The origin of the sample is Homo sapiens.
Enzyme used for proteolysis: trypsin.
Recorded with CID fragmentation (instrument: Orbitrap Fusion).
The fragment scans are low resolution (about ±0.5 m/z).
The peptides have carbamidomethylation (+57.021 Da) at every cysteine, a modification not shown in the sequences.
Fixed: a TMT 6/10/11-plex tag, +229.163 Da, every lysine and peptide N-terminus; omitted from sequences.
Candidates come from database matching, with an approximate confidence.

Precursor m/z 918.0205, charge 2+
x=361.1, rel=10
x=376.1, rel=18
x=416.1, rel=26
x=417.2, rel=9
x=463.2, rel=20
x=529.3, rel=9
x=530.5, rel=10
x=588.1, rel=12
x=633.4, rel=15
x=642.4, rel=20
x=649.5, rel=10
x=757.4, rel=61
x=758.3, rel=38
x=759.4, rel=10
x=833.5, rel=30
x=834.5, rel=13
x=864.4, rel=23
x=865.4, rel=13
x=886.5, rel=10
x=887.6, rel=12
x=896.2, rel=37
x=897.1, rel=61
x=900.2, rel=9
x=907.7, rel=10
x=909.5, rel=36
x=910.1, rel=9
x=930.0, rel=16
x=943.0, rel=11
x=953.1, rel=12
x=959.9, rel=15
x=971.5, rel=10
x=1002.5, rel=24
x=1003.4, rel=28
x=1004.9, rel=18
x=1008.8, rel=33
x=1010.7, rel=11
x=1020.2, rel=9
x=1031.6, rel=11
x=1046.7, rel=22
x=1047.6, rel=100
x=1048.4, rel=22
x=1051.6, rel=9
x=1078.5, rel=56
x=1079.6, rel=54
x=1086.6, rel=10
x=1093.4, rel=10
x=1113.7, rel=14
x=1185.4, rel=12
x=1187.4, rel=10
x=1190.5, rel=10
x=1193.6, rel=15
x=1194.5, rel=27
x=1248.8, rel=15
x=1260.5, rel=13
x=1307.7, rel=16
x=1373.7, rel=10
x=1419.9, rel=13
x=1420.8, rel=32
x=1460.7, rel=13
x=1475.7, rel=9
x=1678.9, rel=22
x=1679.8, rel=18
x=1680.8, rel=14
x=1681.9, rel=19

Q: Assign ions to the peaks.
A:
| m/z | ion |
|---|---|
| 376.1 | y1 |
| 864.4 | y5 |
| 1078.5 | y7 |
| 1193.6 | y8 |
| 416.1 | b2 |
| 529.3 | b3 |
| 642.4 | b4 |
| 757.4 | b5 |
| 971.5 | b7 |
| 417.2 | b2 M+1 |
| 758.3 | b5 M+1 |
| 865.4 | y5 M+1 |

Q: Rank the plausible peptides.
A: ADLLDTINTCIK - very strong, 99%